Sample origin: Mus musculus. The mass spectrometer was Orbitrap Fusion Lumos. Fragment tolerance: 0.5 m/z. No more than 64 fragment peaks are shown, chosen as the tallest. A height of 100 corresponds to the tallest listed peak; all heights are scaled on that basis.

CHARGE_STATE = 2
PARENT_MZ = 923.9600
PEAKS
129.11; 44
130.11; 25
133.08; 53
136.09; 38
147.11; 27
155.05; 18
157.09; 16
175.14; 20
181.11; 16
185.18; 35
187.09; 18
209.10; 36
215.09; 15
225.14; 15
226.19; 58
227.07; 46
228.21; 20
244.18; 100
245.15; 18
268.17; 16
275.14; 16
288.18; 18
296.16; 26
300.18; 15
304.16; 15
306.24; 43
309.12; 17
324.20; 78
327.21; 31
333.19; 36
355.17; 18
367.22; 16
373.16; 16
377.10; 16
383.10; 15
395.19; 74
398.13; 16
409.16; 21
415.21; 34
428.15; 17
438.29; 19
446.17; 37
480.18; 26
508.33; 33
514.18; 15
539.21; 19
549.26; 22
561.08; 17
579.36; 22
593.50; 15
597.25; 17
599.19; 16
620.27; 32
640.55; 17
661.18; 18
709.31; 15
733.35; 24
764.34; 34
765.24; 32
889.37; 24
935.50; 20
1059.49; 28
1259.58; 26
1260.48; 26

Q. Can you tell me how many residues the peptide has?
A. The peptide is 18 residues long.

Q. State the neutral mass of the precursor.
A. The expression (m/z − 1.00728) × 2 evaluates to 1845.905 Da.

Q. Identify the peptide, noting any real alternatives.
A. VS[Phospho]HALAEGLGVIACIGEK
Posterior probability: 0.99
Next best: none

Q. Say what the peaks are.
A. 129.11 -> y1-H2O+, 147.11 -> y1+, 306.24 -> b3-H3PO4+, 333.19 -> y3+, 377.10 -> b4-H3PO4+, 428.15 -> y4-H2O+, 446.17 -> y4+, 508.33 -> b10++, 549.26 -> y5+, 620.27 -> y6+, 733.35 -> y7+, 889.37 -> y9+, 1059.49 -> y11+, 1259.58 -> y13+, 1260.48 -> y13+ iso1

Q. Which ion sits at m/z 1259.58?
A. That peak, m/z 1259.58, is y13+: the last 13 residues (AEGLGVIACIGEK), charge 1+.